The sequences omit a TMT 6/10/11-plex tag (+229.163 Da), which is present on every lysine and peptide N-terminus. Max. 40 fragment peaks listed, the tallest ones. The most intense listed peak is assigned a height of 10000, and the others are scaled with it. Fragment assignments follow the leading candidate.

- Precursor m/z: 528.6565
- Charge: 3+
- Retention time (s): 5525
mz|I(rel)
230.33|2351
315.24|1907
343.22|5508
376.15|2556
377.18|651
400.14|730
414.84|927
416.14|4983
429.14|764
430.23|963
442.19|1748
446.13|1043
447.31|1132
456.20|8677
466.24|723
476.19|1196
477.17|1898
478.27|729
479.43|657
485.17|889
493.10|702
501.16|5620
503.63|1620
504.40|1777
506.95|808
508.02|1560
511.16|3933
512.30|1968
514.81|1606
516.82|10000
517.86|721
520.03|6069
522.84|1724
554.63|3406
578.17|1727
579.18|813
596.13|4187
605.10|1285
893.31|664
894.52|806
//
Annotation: 554.63 = b8++ | 376.15 = y1+ | 477.17 = y2+ | 578.17 = y3+ | 522.84 = prec-H2O+++ | 503.63 = b7++ | 605.10 = b9++ | 447.31 = b6++ | 579.18 = y3+ M+1 | 478.27 = y2+ M+1 | 893.31 = b6+
Possible peptides:
#1 FFQALGITTK (confidence 80%)
#2 anything else (confidence 20%)

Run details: This one is from Homo sapiens. Recorded for this sample: strain: WM3918; material: melanoma cells; genotype: CRKL overexpression; extract: anti-V5 immunoprecipitation; multiplexed groups: V5-tagged CRKL bait (6 replicates) and untagged CRKL control (5 replicates). Enzyme used for proteolysis: trypsin. These are CID spectra acquired on Orbitrap Fusion Lumos. MS2 resolution: low (0.5 m/z tolerance).